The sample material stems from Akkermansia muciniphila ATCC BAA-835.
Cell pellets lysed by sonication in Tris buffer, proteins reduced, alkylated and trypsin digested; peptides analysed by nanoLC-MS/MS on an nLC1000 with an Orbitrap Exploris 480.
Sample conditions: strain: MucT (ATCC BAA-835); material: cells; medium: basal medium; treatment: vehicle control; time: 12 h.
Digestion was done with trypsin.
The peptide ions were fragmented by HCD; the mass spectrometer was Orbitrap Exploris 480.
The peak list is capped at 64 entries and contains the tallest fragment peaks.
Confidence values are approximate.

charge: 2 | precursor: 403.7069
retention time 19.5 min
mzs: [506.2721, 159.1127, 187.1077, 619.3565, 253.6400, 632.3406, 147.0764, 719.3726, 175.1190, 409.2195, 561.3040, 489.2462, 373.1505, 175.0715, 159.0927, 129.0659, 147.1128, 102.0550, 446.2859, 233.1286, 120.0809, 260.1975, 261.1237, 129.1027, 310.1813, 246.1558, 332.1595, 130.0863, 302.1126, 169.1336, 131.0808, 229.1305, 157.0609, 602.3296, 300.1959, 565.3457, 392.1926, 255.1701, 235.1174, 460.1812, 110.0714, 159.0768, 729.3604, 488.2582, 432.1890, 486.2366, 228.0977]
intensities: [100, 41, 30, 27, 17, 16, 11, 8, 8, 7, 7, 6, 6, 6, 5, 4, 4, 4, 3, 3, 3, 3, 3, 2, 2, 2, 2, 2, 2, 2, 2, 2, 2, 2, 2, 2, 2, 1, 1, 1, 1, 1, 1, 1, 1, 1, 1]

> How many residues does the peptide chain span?
7 residues in total.

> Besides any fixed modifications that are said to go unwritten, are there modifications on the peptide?
None.

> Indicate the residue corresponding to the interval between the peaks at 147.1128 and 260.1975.
Spacing 113.0847 -> leucine or isoleucine (L/I), residue mass 113.0841.

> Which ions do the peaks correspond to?
147.1128 [y1 +K], 260.1975 [y2 +I], 561.3040 [y4 +DW], 632.3406 [y5 +A], 719.3726 [y6 +S], 175.0715 [b2 +SS], 129.1027 [y1-H2O], 130.0863 [y1-NH3], 157.0609 [b2-H2O], 228.0977 [b3-H2O], 147.0764 [a2], 159.0927 [imm(W)]

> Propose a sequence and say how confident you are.
- SSADWIK (almost certain, 99%)

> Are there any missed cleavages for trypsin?
None present.

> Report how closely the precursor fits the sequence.
The calculated m/z comes out at 403.7058, for an error of +2.8 ppm.

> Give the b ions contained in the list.
b2.

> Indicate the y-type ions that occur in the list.
y1, y2, y4, y5 and y6.